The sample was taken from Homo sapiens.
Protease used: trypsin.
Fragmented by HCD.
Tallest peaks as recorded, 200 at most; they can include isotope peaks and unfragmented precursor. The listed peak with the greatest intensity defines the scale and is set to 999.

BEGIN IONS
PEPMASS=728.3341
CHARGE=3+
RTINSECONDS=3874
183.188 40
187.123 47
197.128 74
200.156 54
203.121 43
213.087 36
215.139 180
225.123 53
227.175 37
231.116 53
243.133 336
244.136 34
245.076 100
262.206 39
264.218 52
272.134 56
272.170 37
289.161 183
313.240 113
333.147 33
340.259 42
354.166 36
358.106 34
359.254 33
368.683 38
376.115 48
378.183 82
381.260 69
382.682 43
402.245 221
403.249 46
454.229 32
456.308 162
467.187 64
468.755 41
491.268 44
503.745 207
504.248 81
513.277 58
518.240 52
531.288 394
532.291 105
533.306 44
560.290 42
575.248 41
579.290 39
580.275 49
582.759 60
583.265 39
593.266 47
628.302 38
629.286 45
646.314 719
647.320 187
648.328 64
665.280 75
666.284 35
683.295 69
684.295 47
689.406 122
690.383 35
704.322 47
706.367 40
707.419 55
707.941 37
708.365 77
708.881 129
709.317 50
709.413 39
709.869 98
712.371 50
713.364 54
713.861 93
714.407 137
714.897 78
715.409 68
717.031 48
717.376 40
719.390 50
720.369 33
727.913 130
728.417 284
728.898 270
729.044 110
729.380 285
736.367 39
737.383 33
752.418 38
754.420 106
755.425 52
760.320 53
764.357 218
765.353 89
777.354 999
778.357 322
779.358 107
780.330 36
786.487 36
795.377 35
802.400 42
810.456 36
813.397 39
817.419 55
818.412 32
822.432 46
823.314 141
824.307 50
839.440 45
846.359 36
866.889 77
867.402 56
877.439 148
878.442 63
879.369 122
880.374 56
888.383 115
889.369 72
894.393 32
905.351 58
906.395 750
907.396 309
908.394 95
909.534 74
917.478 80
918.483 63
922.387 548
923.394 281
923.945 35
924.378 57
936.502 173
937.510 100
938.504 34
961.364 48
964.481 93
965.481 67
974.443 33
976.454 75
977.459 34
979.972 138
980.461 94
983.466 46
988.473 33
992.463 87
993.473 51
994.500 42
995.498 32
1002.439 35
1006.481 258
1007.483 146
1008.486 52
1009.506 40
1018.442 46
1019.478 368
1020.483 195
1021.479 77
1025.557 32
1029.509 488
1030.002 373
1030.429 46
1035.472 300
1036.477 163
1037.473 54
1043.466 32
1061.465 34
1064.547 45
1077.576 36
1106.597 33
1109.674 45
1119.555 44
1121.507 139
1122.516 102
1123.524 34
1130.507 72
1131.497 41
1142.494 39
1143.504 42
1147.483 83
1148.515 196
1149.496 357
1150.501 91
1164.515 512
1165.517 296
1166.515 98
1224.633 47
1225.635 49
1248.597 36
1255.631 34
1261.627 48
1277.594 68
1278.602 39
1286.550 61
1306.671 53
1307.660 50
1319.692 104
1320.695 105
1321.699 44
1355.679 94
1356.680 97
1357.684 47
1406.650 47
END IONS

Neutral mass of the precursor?
First m/z − 1.00728, then × 3: 2181.980 Da.

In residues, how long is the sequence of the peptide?
18 residues.

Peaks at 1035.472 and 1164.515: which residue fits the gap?
Delta = 129.043; match: glutamate (E) (residue mass 129.043).

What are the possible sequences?
(carb)-DPTVHDDVLELEMDELNR
P(correct): 0.99
Also possible: none in contention

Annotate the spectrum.
215.14 = LE-CO internal | 225.12 = LE-H2O internal | 243.13 = LE internal | 244.14 = LE internal M+1 | 245.08 = DE internal | 272.13 = y2-NH3 | 289.16 = y2 | 358.11 = EMD-H2O internal | 376.12 = EMD internal | 402.25 = y3 | 403.25 = y3 M+1 | 467.19 = VHDD internal | 513.28 = y4-H2O | 518.24 = b9^2 | 531.29 = y4 | 532.29 = y4 M+1 | 582.76 = b10^2 | 583.27 = b10^2 M+1 | 593.27 = b5 | 628.30 = y5-H2O | 629.29 = y5-NH3 | 646.31 = y5 | 647.32 = y5 M+1 | 648.33 = y5 M+2 | 760.32 = y6-NH3 | 777.35 = y6 | 778.36 = y6 M+1 | 779.36 = y6 M+2 | 823.31 = b7 | 888.38 = y7-H2O | 889.37 = y7-NH3 | 894.39 = a8 | 906.40 = y7 | 907.40 = y7 M+1 | 908.39 = y7 M+2 | 922.39 = b8 | 923.39 = b8 M+1 | 1007.48 = a9 | 1008.49 = a9 M+1 | 1019.48 = y8 | 1020.48 = y8 M+1 | 1021.48 = y8 M+2 | 1035.47 = b9 | 1036.48 = b9 M+1 | 1037.47 = b9 M+2 | 1130.51 = y9-H2O | 1148.52 = y9 | 1164.52 = b10 | 1165.52 = b10 M+1 | 1166.52 = b10 M+2 | 1277.59 = b11 | 1278.60 = b11 M+1 | 1406.65 = b12

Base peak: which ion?
m/z 777.354 = y6; the last 6 residues (MDELNR), charge 1+.

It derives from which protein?
DNA-dependent protein kinase catalytic subunit (PRKDC, P78527), residues 2073 to 2090.